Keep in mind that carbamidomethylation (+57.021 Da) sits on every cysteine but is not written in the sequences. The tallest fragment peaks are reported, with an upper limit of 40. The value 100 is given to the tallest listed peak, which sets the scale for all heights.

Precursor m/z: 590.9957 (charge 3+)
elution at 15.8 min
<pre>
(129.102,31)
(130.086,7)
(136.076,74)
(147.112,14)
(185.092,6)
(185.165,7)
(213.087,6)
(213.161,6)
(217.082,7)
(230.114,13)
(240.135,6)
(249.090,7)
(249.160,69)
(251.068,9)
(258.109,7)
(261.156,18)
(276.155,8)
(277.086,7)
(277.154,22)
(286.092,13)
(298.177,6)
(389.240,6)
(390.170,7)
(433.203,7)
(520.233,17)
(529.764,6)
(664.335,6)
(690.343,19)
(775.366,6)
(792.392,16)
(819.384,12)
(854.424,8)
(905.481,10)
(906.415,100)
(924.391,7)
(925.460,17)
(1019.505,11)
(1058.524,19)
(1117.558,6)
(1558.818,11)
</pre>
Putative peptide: no reliable match

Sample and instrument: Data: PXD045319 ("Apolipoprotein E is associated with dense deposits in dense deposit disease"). Taxonomy: Homo sapiens. Sample details: material: laser-microdissected glomeruli (FFPE kidney biopsy). The digest was prepared with trypsin.